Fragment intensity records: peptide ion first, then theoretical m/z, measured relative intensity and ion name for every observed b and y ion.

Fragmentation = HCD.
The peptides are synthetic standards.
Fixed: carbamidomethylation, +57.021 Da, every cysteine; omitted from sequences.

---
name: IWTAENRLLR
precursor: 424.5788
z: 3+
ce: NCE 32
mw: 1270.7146
mzs: [486.783, 579.823, 336.219, 175.119, 436.259, 300.171, 401.287, 288.203, 400.741, 984.526]
intensities: [100, 74, 18, 17, 11, 4, 3, 2, 2, 2]
ann: ["y_8++", "y_9++", "y_5++", "y_1", "y_7++", "b_2", "y_3", "y_2", "y_6++", "b_8"]

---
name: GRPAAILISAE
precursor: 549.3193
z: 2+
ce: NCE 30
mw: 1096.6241
mzs: [679.425, 148.060, 792.509, 566.341, 219.098, 879.541, 340.216, 306.130, 396.758, 950.578, 440.274, 453.257, 419.214, 214.130, 283.674, 532.298]
intensities: [100, 71, 68, 51, 49, 35, 34, 26, 16, 16, 11, 6, 5, 4, 3, 2]
ann: ["b_7", "y_1", "b_8", "b_6", "y_2", "b_9", "b_7++", "y_3", "b_8++", "b_10", "b_9++", "b_5", "y_4", "b_2", "b_6++", "y_5"]

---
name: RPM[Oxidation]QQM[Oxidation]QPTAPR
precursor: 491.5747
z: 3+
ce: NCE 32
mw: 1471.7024
mzs: [541.309, 657.314, 254.161, 402.678, 444.257, 271.158, 329.160, 529.255, 804.349, 669.368, 272.172, 401.197, 343.209, 932.408, 175.119, 816.403, 265.131, 466.707, 201.102]
intensities: [100, 29, 19, 19, 14, 13, 13, 12, 12, 10, 8, 8, 6, 4, 3, 3, 2, 2, 1]
ann: ["y_5", "b_5", "b_2", "b_6++", "y_4", "y_5++", "b_5++", "b_4", "b_6", "y_6", "y_2", "b_3", "y_3", "b_7", "y_1", "y_7", "b_4++", "b_7++", "b_3++"]

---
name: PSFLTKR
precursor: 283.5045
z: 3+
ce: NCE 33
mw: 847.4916
mzs: [175.119, 404.262, 517.346, 303.214, 185.092, 332.160, 664.414, 259.176]
intensities: [100, 84, 84, 38, 23, 8, 8, 6]
ann: ["y_1", "y_3", "y_4", "y_2", "b_2", "b_3", "y_5", "y_4++"]

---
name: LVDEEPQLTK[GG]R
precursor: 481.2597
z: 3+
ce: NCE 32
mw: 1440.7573
mzs: [428.754, 856.500, 631.389, 518.305, 213.160, 759.447, 586.272, 417.257, 175.119, 328.187, 985.543, 457.229, 811.383, 615.310, 316.198, 664.844, 683.325, 380.227, 493.275, 1114.585]
intensities: [100, 87, 77, 76, 22, 22, 17, 16, 12, 8, 8, 7, 4, 3, 2, 2, 2, 1, 1, 1]
ann: ["y_6++", "y_6", "y_4", "y_3", "b_2", "y_5", "b_5", "y_2", "y_1", "b_3", "y_7", "b_4", "b_7", "y_9++", "y_4++", "y_10++", "b_6", "y_5++", "y_7++", "y_8"]

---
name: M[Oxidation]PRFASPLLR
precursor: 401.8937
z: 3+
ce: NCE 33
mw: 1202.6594
mzs: [498.340, 401.287, 249.674, 288.203, 175.119, 619.302, 528.819, 548.265, 585.372, 706.334, 401.197, 274.636, 310.155, 656.409, 803.477, 201.102, 402.197, 293.190, 353.671, 402.242]
intensities: [100, 61, 41, 35, 32, 23, 21, 18, 18, 14, 8, 7, 5, 4, 3, 2, 2, 1, 1, 1]
ann: ["y_4", "y_3", "y_4++", "y_2", "y_1", "b_5", "y_9++", "b_4", "y_5", "b_6", "b_3", "b_4++", "b_5++", "y_6", "y_7", "b_3++", "b_7++", "y_5++", "b_6++", "y_7++"]

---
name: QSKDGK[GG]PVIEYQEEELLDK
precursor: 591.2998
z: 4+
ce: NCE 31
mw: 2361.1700
mzs: [875.436, 746.393, 375.224, 488.308, 617.350, 598.817, 262.140, 680.349, 147.113, 534.296, 1003.494, 744.378, 477.754, 758.379, 516.241, 954.500, 1166.558, 502.251, 802.906, 230.114, 216.098]
intensities: [100, 65, 46, 44, 43, 42, 38, 29, 26, 26, 17, 14, 12, 12, 11, 11, 8, 7, 7, 5, 4]
ann: ["y_7", "y_6", "y_3", "y_4", "y_5", "b_10++", "y_2", "b_11++", "y_1", "b_9++", "y_8", "b_12++", "b_8++", "b_6", "b_5", "b_8", "y_9", "y_8++", "y_13++", "b_4++", "b_2"]

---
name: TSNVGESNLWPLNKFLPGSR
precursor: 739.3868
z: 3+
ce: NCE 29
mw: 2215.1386
mzs: [907.981, 1128.652, 416.225, 564.830, 303.130, 814.949, 957.515, 657.870, 189.087, 402.198, 1014.537, 676.378, 529.309, 879.470, 175.119, 1314.732, 918.516, 459.761, 714.411, 771.433, 804.473, 902.421, 1031.600, 1058.053]
intensities: [100, 54, 35, 35, 30, 26, 24, 20, 15, 15, 15, 13, 11, 11, 9, 9, 7, 4, 4, 4, 4, 4, 2, 2]
ann: ["y_16++", "y_10", "y_4", "y_10++", "b_3", "y_14++", "y_17++", "y_11++", "b_2", "b_4", "y_18++", "y_6", "y_5", "y_15++", "y_1", "y_11", "y_8", "y_8++", "y_12++", "y_13++", "y_7", "b_9", "y_9", "y_19++"]

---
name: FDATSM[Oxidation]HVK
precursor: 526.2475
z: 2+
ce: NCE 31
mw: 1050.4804
mzs: [263.103, 789.392, 718.355, 904.419, 617.308, 395.200, 334.140, 452.713, 147.113, 383.240, 359.681, 246.181, 530.276, 806.314, 435.187, 309.157]
intensities: [100, 82, 49, 49, 44, 27, 19, 19, 15, 15, 10, 9, 9, 4, 3, 2]
ann: ["b_2", "y_7", "y_6", "y_8", "y_5", "y_7++", "b_3", "y_8++", "y_1", "y_3", "y_6++", "y_2", "y_4", "b_7", "b_4", "y_5++"]

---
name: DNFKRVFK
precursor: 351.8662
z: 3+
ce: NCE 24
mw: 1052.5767
mzs: [412.761, 469.782, 339.227, 230.077, 275.179, 147.113, 294.181, 549.351, 393.250, 454.243, 677.446, 331.174, 380.709, 824.514]
intensities: [100, 28, 18, 15, 12, 9, 6, 6, 4, 4, 4, 2, 2, 1]
ann: ["y_6++", "y_7++", "y_5++", "b_2", "y_4++", "y_1", "y_2", "y_4", "y_3", "b_7++", "y_5", "b_5++", "b_6++", "y_6"]

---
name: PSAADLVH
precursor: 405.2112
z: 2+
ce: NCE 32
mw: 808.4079
mzs: [156.077, 255.145, 712.362, 185.092, 442.193, 625.330, 554.293, 256.129, 368.229, 483.256, 327.166]
intensities: [100, 23, 23, 15, 14, 13, 7, 5, 5, 5, 4]
ann: ["y_1", "y_2", "y_7", "b_2", "b_5", "y_6", "y_5", "b_3", "y_3", "y_4", "b_4"]

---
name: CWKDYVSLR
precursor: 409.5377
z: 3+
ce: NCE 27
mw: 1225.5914
mzs: [375.235, 474.303, 753.302, 175.119, 288.203, 590.239, 347.117, 440.748, 752.394, 377.155, 637.367, 188.121, 237.655, 295.623, 533.788]
intensities: [100, 18, 17, 11, 8, 8, 4, 4, 4, 3, 3, 2, 2, 2, 2]
ann: ["y_3", "y_4", "b_5", "y_1", "y_2", "b_4", "b_2", "y_7++", "y_6", "b_5++", "y_5", "y_3++", "y_4++", "b_4++", "y_8++"]

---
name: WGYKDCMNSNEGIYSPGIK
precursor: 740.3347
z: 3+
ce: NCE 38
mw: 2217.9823
mzs: [414.271, 664.366, 501.303, 834.472, 147.113, 260.197, 317.218, 244.108, 650.293, 777.451, 941.364, 963.515, 810.324, 407.171, 1077.557, 1142.439, 1164.589, 1055.407]
intensities: [100, 32, 28, 23, 12, 8, 8, 7, 6, 5, 5, 5, 4, 3, 3, 2, 2, 1]
ann: ["y_4", "y_6", "y_5", "y_8", "y_1", "y_2", "y_3", "b_2", "b_5", "y_7", "b_7", "y_9", "b_6", "b_3", "y_10", "b_9", "y_11", "b_8"]